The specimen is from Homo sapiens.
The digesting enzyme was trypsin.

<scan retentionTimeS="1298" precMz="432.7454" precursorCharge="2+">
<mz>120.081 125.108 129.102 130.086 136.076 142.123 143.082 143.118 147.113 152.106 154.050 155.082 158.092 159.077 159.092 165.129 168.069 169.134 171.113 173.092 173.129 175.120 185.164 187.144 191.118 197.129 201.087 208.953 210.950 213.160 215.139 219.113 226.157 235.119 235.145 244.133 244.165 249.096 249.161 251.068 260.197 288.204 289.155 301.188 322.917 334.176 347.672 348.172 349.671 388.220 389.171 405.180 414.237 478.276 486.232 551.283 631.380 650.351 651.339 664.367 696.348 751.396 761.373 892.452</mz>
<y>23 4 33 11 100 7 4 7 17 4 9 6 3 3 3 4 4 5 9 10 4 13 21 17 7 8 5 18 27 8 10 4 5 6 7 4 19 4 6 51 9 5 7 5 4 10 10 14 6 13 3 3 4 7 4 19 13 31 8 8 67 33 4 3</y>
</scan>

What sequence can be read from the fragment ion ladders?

Charge 2+ and m/z 432.7454 put the neutral mass of the precursor at 863.476 Da.

y series | from C-terminus | start H2O + H+ (19.018):
y1 147.113: +128.095 = K
y2 244.165: +97.052 = P
y3 301.188: +57.023 = G
y4 388.220: +87.032 = S
y5 551.283: +163.063 = Y
y6 650.351: +99.068 = V
y7 751.396: +101.045 = T
What is left from the last y ion to MH+: 113.09 = L/I

The match is LTVYSGPK (calculated mass 863.475 Da). The steps do not tell L from I, so the letters chosen there are not shown by the ladders.

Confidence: almost certain
Interpreted peaks: 147.11 -> y1 +K, 244.17 -> y2 +P, 301.19 -> y3 +G, 388.22 -> y4 +S, 551.28 -> y5 +Y, 650.35 -> y6 +V, 751.40 -> y7 +T, 215.14 -> b2 +LT, 129.10 -> y1-H2O, 130.09 -> y1-NH3, 226.16 -> y2-H2O, 197.13 -> b2-H2O, 187.14 -> a2, 405.18 -> int(YSGP), 136.08 -> Imm-Y